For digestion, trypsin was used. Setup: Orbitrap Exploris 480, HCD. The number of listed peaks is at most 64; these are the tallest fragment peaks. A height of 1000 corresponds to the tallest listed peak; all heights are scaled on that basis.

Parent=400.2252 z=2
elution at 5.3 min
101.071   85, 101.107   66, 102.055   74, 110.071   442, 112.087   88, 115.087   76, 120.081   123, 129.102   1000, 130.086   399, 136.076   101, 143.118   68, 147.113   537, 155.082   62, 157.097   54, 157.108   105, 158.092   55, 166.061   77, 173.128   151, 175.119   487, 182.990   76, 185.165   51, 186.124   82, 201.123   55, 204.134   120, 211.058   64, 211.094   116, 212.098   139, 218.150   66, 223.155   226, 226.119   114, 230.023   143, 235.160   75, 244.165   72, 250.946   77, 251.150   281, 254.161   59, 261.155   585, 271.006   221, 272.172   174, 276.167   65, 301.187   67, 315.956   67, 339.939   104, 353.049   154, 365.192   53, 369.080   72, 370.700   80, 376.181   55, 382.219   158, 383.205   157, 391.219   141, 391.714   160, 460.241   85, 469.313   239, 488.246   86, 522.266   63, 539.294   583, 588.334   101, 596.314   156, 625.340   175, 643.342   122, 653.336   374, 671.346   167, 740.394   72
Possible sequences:
* RPGIDGGK: high
Modifications: none; Formula: C33H58N12O11; Calculated monoisotopic mass: 798.4348 Da; Explained intensity: 46%; Cleavages seen: 6 of 7; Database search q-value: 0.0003; Protein: assimilatory sulfite reductase (ferredoxin) (C0Q91_04510, D6AWK8); Position in protein: 84-91; Organism: Streptomyces albidoflavus; Stretches of unproven order: G3-I4
Fragment matches:
  129.10 y1-H2O+
  261.16 y3+
  539.29 b5+
  147.11 y1+
  130.09 y1-NH3+
  653.34 b7+
  625.34 a7+
  391.71 p-NH3++
  596.31 b6+
  391.22 p-H2O++
  643.34 y7+
  204.13 y2+
  112.09 immonium R-NH3
  186.12 y2-H2O+
  101.11 immonium K
  522.27 b5-NH3+
  254.16 b2+
  376.18 y4+